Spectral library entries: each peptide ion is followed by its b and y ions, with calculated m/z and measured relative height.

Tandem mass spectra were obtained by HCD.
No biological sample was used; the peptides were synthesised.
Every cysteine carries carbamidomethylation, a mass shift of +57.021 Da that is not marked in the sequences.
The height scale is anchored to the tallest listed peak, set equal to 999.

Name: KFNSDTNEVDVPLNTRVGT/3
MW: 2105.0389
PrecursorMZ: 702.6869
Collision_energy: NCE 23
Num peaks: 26
120.066 10 y1
390.214 20 b3
429.246 999 y8^2
432.257 20 y4
468.707 150 b8^2
478.780 100 y9^2
518.241 80 b9^2
533.304 40 y5
575.754 320 b10^2
592.273 20 b5
625.288 90 b11^2
647.347 140 y6
673.815 20 b12^2
693.320 20 b6
760.431 80 y7
807.363 40 b7
857.484 969 y8
915.945 30 y17^2
936.406 190 b8
956.552 40 y9
965.487 40 b17^2
993.998 10 b18^2
1035.474 50 b9
1071.579 100 y10
1150.501 320 b10
1249.570 180 b11

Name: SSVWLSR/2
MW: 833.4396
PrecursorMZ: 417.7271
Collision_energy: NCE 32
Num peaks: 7
175.071 140 b2
175.119 320 y1
262.151 130 y2
375.235 410 y3
561.314 999 y4
660.383 270 y5
747.415 50 y6

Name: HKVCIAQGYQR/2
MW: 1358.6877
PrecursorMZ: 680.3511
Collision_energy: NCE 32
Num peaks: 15
175.119 80 y1
266.161 400 b2
365.230 160 b3
523.262 60 y4
525.260 30 b4
611.822 360 y10^2
638.344 50 b5
651.321 60 y5
722.358 200 y6
835.442 120 y7
837.440 30 b7
995.473 480 y8
1094.541 999 y9
1185.583 30 b10
1222.636 120 y10

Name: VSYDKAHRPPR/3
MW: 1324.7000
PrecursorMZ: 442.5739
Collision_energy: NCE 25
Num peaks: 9
187.108 100 b2
367.214 20 y6^2
369.224 30 y3
431.262 160 y7^2
465.198 10 b4
479.249 10 b8^2
488.775 150 y8^2
570.307 599 y9^2
613.823 999 y10^2

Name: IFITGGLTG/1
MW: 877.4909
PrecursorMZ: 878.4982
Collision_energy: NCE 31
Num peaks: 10
177.087 130 y2
261.160 999 b2
374.244 230 b3
404.214 50 y5
475.292 170 b4
505.262 180 y6
589.334 420 b6
618.346 80 y7
702.419 100 b7
803.466 60 b8

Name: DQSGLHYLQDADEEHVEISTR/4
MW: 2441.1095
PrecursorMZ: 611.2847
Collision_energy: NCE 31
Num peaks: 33
175.119 111 y1
244.093 424 b2
276.167 20 y2
331.125 30 b3
363.199 151 y3
421.230 262 y7^2
457.722 20 b8^2
476.283 141 y4
485.751 101 y8^2
550.273 101 y9^2
602.283 525 y15^3
605.325 484 y5
607.786 293 y10^2
638.289 40 b6
643.305 333 y11^2
647.969 353 y16^3
685.664 40 y17^3
700.818 484 y12^2
704.394 353 y6
704.671 192 y18^3
733.682 999 y19^3
764.847 161 y13^2
801.353 30 b7
821.389 262 y14^2
841.453 182 y7
902.921 232 y15^2
914.437 81 b8
970.495 71 y8
971.451 81 y16^2
1099.538 30 y9
1214.565 50 y10
1285.602 40 y11
1400.629 30 y12

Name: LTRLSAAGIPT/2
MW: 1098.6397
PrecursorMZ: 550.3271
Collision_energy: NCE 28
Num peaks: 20
120.066 320 y1
215.139 999 b2
217.118 40 y2
330.202 280 y3
357.219 30 b7^2
371.240 90 b3
385.730 50 b8^2
387.224 150 y4
458.261 180 y5
484.324 30 b4
493.785 110 y10^2
529.298 230 y6
571.356 70 b5
616.330 999 y7
642.393 180 b6
713.430 549 b7
729.414 340 y8
770.452 959 b8
885.515 40 y9
986.563 30 y10

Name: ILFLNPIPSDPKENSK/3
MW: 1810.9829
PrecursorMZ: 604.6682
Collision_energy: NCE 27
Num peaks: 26
147.113 20 y1
227.175 579 b2
234.145 10 y2
348.188 20 y3
351.693 220 y6^2
374.244 270 b3
477.230 20 y4
487.328 50 b4
501.249 539 y9^2
557.791 70 y10^2
601.371 140 b5
605.325 210 y5
606.317 609 y11^2
663.338 519 y12^2
698.424 50 b6
702.378 270 y6
719.880 220 y13^2
793.415 719 y14^2
811.508 10 b7
817.405 10 y7
849.957 140 y15^2
904.437 40 y8
1001.490 999 y9
1114.574 30 y10
1211.627 160 y11
1325.670 10 y12

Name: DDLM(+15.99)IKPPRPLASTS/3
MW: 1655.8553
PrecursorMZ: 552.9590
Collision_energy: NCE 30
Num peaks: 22
104.052 40 immonium M
106.050 999 y1
207.098 410 y2
231.061 280 b2
294.130 20 y3
344.145 360 b3
366.683 30 b6^2
463.259 60 y9^2
491.181 869 b4
527.306 40 y10^2
541.787 100 b9^2
604.265 270 b5
646.855 130 b11^2
657.366 120 y12^2
682.374 569 b12^2
713.908 140 y13^2
725.890 769 b13^2
732.360 40 b6
771.421 30 y14^2
776.414 500 b14^2
828.457 30 y8
925.510 150 y9

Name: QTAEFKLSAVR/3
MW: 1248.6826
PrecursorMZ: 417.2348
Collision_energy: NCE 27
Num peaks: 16
175.119 110 y1
216.632 20 y4^2
230.114 30 b2
273.174 40 y5^2
274.187 80 y2
337.221 150 y6^2
345.224 220 y3
410.756 430 y7^2
432.257 999 y4
475.277 140 y8^2
510.795 370 y9^2
545.341 829 y5
561.319 130 y10^2
577.262 20 b5
673.436 120 y6
820.504 60 y7

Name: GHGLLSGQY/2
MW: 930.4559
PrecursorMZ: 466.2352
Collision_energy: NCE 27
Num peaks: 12
182.081 999 y1
195.088 100 b2
252.109 120 b3
310.140 40 y2
311.669 90 b7^2
365.193 260 b4
375.698 30 b8^2
454.193 20 y4
478.277 579 b5
565.309 589 b6
622.331 360 b7
750.389 909 b8